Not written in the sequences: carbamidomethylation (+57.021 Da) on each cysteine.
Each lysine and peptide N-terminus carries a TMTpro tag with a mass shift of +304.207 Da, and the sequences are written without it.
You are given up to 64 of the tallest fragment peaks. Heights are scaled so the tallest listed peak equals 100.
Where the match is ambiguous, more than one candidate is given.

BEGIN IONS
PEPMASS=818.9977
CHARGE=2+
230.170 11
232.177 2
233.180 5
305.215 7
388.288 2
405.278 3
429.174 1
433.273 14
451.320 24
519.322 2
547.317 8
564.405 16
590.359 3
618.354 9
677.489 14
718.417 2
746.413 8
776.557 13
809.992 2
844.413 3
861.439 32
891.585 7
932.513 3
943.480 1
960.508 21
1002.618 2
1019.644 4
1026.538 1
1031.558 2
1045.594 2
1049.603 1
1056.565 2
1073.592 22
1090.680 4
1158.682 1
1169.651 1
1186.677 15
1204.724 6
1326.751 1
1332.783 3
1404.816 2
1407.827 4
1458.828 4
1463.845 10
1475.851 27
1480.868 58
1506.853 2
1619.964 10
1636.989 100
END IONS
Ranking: {"QNAQDVLLK": 0.99}
Mods: only the fixed ones; Molecular formula: C60[13C]14H127N15[15N]4O21; Explained intensity: 71%; Cleavages seen: 8 of 8; From protein: Laminin subunit beta-1 isoform X1 (LAMB1, A0A9F2N2G9); Location: 1476-1484; Neutral mass: 1635.981 Da; Order not fixed by the main ion series: none
What each peak is: 305.215: whole tag; 405.278: a1; 429.174: int. NAQD; 433.273: b1; 451.320: y1; 519.322: a2; 547.317: b2; 564.405: y2; 590.359: a3; 618.354: b3; 677.489: y3; 718.417: a4; 746.413: b4; 776.557: y4; 809.992: p-H2O^2; 844.413: b5-NH3; 861.439: b5; 891.585: y5; 932.513: a6; 943.480: b6-NH3; 960.508: b6; 1002.618: y6-NH3; 1019.644: y6; 1045.594: a7; 1056.565: b7-NH3; 1073.592: b7; 1090.680: y7; 1158.682: a8; 1169.651: b8-NH3; 1186.677: b8; 1204.724: y8; 1636.989: p

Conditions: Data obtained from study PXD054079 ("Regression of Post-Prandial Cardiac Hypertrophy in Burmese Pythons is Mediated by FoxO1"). This sample is of Python bivittatus origin. Experimental condition: material: heart ventricle tissue; mixed: pooled feeding timepoints (TMT multiplex). Protease used: trypsin. Acquisition was done on Q Exactive HF-X. Fragment m/z values are singly charged equivalents where a charge could be assigned, and as recorded otherwise.